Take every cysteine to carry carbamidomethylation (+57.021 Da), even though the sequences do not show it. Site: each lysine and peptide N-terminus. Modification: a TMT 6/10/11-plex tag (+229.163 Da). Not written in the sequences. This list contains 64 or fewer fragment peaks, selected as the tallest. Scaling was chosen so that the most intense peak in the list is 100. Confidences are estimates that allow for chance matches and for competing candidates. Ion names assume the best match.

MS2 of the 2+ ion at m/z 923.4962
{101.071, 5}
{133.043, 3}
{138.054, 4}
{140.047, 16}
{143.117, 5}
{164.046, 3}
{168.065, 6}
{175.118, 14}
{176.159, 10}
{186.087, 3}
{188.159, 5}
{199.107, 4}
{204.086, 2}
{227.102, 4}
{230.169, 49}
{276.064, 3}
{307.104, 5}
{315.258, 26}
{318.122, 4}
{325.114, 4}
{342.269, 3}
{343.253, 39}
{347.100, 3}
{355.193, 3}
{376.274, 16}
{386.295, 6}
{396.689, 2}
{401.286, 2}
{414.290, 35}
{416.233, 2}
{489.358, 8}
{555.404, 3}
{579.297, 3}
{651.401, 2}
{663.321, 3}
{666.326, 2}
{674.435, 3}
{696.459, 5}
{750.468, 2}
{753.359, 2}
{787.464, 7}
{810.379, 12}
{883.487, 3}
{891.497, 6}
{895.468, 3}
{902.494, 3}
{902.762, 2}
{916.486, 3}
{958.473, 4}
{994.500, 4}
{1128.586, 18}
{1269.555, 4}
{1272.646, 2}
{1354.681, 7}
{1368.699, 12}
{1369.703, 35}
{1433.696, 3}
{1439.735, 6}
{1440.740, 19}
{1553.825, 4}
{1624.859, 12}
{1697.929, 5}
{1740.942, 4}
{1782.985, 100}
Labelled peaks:
  175.12 y1
  663.32 y5
  343.25 b1
  414.29 b2
  318.12 y2-NH3
  1368.70 y12-CH4SO
  1439.74 y13-CH4SO
  651.40 b5-CH4SO
  750.47 b6-CH4SO
  315.26 a1
  386.30 a2
  891.50 prec-CH4SO++
  101.07 immonium Q
  133.04 immonium C(cam)
  230.17 whole tag
Rank 1: IAPGM[+15.9949]VQQIQTVCR
ID confidence: high, 90%
PTMs: oxidation on M5; Calculated monoisotopic mass: 1844.9804 Da; Precursor mass error: -1.4 ppm; Bond coverage: 4 of 13; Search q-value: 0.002; From protein: DnaJ homolog subfamily A member 1 (NEMVEDRAFT_v1g241689, A7RZ26); Taxon: Nematostella vectensis; Observed mass: 1844.978 Da

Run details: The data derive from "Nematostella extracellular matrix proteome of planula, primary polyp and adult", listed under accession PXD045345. Source organism: Nematostella vectensis. Recorded for this sample: material: decellularized mesoglea (extracellular matrix). The digest was prepared with trypsin. Measured on Q Exactive.